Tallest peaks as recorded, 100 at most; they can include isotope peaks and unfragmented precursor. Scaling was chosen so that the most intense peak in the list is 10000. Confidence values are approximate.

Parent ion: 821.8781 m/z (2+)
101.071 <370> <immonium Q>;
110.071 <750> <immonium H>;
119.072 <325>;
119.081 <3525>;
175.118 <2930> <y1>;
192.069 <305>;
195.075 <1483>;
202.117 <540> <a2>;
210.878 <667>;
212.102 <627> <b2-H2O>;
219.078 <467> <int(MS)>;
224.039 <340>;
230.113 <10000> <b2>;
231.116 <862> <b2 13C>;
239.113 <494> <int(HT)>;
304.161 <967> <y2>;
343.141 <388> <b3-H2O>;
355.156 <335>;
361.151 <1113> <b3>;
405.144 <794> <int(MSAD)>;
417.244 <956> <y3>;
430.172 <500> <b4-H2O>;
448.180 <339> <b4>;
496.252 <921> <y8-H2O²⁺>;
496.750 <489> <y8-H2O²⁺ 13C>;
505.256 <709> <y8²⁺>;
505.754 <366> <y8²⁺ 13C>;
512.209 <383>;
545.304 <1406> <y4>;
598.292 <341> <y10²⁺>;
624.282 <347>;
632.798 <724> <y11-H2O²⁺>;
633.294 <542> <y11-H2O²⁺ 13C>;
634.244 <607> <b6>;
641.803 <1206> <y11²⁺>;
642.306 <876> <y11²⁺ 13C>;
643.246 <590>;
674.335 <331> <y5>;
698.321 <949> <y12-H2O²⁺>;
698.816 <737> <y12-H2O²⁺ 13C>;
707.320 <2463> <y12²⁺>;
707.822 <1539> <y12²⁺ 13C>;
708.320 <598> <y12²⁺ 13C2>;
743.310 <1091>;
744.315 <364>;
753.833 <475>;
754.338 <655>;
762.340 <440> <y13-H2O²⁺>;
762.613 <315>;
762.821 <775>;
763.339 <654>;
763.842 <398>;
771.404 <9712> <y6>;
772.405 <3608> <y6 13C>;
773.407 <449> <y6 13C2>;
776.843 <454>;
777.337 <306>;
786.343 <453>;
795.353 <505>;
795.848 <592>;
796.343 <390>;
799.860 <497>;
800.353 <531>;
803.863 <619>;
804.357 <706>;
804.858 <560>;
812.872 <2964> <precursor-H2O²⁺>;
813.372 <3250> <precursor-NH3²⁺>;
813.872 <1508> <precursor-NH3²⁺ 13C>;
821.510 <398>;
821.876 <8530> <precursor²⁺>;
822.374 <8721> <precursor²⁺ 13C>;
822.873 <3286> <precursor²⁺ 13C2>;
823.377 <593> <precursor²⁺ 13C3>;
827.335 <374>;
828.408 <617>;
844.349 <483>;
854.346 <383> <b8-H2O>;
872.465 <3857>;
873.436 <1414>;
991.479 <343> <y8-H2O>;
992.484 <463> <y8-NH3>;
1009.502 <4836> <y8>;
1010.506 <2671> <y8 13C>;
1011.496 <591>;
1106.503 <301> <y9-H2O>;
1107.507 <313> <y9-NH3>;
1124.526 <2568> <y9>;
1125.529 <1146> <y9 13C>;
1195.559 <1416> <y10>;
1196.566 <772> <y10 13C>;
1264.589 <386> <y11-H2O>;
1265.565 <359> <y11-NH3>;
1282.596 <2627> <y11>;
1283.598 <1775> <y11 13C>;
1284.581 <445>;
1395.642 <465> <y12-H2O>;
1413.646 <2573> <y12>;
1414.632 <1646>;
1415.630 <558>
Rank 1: TQMSADHTPEQIER (prob. 99%)
Mods: none
Elemental formula: C66H107N21O26S
Precursor error: -0.0 ppm
Matched intensity: 78%
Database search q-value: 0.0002
Measured neutral mass: 1641.742 Da

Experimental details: The peptides result from digestion with trypsin. Tandem mass spectra were obtained on Q Exactive HF.